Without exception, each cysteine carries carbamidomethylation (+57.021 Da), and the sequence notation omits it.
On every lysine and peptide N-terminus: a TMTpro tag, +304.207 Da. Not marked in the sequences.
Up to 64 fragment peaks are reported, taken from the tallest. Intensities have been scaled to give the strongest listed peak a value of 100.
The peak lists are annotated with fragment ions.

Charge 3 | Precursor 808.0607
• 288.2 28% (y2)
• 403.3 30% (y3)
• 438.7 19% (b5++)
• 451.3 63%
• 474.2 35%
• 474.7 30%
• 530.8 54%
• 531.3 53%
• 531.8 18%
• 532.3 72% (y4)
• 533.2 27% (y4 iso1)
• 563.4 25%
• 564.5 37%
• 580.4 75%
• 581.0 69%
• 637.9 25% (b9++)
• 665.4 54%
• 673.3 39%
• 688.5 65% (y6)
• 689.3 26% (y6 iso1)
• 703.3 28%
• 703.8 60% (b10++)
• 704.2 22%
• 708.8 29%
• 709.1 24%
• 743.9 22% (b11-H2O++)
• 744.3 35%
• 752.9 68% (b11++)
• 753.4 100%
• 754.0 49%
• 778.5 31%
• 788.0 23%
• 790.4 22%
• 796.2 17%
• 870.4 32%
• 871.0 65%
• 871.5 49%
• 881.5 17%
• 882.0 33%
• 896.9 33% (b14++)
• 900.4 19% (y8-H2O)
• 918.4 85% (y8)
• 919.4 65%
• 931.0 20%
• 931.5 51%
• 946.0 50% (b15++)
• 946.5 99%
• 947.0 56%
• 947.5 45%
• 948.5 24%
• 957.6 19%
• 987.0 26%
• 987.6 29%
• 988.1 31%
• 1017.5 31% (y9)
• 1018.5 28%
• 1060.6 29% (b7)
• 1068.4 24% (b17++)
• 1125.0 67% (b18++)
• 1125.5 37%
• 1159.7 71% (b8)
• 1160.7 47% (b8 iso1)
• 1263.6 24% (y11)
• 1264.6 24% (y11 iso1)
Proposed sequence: DQQEAALVDMVN(+0.98)DGVEDLR (very likely)
Precursor mass error: -2.1 ppm
Matched intensity: 36%
Cleavages seen: 12 of 18
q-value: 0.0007
Organism: Homo sapiens
Precursor neutral mass: 2421.160 Da
Stretches of unproven order: D1-A5, A6-L7, N12-D13

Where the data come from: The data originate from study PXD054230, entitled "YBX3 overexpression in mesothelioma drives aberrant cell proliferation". The biological material was derived from Homo sapiens. Sample conditions: material: cultured cells; mixed conditions: mesothelioma patient-derived cell lines 7T, 8T, 13T and healthy primary control cells. Digestion: trypsin. Fragmentation: CID; instrument: Orbitrap Fusion Lumos. Expect fragment mass errors of up to 0.5 m/z.